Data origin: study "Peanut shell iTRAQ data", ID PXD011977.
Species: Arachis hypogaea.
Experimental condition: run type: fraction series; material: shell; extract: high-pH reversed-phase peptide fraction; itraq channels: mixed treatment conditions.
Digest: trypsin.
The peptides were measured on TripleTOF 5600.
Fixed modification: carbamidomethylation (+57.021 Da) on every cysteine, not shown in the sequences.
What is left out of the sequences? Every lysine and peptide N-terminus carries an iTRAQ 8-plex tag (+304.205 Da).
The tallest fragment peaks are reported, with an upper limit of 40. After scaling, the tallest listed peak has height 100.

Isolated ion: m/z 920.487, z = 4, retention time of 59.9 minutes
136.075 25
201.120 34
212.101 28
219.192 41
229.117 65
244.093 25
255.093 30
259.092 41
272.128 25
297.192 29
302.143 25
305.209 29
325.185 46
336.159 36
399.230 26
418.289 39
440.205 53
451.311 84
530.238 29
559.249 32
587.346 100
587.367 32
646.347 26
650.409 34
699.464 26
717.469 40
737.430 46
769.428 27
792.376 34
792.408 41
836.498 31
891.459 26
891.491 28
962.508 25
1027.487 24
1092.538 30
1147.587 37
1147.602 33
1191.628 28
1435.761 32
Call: IVSLFAEQNELQFAVPGGLIGVGTTMDPTLTR, 0.60
Peak identities:
ion	m/z
y5+	587.346
y10+	1092.538
y11+	1191.628
b1+	418.289
b4+	717.469
b10+	1435.761
b4-H2O+	699.464
int(PGG)	212.101
int(AVPG)	325.185
whole tag	305.209